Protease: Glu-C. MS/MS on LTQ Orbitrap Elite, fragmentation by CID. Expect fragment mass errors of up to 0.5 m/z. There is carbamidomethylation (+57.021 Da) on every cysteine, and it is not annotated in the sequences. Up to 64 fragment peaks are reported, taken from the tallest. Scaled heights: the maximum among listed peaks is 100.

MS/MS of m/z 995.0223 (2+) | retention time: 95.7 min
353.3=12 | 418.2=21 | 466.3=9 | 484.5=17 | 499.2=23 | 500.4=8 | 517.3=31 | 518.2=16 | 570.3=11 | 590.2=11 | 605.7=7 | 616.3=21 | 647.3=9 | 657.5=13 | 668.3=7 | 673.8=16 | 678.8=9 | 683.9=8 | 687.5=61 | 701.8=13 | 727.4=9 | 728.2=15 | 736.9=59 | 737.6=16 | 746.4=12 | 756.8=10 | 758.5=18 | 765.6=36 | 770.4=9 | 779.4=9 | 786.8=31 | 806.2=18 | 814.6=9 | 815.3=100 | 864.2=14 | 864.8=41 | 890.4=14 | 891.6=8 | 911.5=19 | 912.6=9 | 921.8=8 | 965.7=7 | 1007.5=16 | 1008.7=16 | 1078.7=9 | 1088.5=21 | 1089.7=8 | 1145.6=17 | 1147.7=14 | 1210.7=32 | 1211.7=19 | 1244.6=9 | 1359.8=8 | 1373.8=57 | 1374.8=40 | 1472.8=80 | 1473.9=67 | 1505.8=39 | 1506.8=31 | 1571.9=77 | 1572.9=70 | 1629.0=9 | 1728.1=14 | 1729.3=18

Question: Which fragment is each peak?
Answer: [(418.2, "y4"), (517.3, "y5 +V"), (616.3, "y6 +V"), (779.4, "y7 +Y"), (1007.5, "y9 +PM"), (1078.7, "y10 +A"), (1505.8, "y14"), (484.5, "b5"), (668.3, "b7 +PS"), (911.5, "b9 +KD"), (1210.7, "b12 +APM"), (605.7, "b12²⁺"), (1373.8, "b13 +Y"), (687.5, "b13²⁺"), (1472.8, "b14 +V"), (736.9, "b14²⁺"), (1571.9, "b15 +V"), (786.8, "b15²⁺"), (1629.0, "b16 +G"), (815.3, "b16²⁺"), (1728.1, "b17 +V"), (864.8, "b17²⁺"), (921.8, "b18²⁺ +N"), (499.2, "y5-H2O"), (466.3, "b5-H2O"), (965.7, "b10-NH3"), (500.4, "y5-H2O iso1"), (912.6, "b9 iso1"), (1211.7, "b12 iso1"), (1374.8, "b13 iso1"), (1473.9, "b14 iso1"), (1506.8, "y14 iso1"), (1572.9, "b15 iso1"), (1729.3, "b17 iso1")]

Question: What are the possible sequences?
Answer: VIISAPSKDAPMYVVGVNE, probability 99%

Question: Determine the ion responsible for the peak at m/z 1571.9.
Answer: The ion observed at m/z 1571.9 is b15. It represents the first 15 residues (VIISAPSKDAPMYVV), charge 1+.